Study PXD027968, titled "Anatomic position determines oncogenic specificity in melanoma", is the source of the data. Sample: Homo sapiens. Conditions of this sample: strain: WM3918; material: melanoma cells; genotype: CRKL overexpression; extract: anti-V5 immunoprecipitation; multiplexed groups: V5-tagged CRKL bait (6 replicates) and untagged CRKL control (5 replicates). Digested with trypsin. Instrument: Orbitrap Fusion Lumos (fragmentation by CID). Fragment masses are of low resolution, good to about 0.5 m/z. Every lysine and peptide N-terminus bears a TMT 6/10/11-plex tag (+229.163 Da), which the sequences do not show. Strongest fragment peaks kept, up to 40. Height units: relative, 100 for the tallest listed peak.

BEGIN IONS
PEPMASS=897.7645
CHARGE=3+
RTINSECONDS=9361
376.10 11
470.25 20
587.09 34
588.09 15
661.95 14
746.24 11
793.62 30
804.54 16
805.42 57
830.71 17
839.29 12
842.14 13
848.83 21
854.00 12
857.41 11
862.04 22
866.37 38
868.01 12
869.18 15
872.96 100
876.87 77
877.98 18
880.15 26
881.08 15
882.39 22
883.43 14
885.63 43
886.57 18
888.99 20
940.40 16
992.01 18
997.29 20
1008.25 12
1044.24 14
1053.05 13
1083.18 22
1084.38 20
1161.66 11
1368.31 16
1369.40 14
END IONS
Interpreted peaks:
587.09	y5+
842.14	y8+
470.25	y9++
1083.18	y11+
661.95	b4+
880.15	b6+
804.54	b13++
848.83	b14++
876.87	b15++
1053.05	b19++
746.24	b12-H2O++
839.29	b14-H2O++
1008.25	b18-H2O++
588.09	y5+ 13C
881.08	b6+ 13C
Best match: N[+0.9840]VMSAFGLTDDQVSGPPSAPAEDR
ID confidence: 70%
Other contenders: something unlisted - 30%
Neutral mass: 2690.272 Da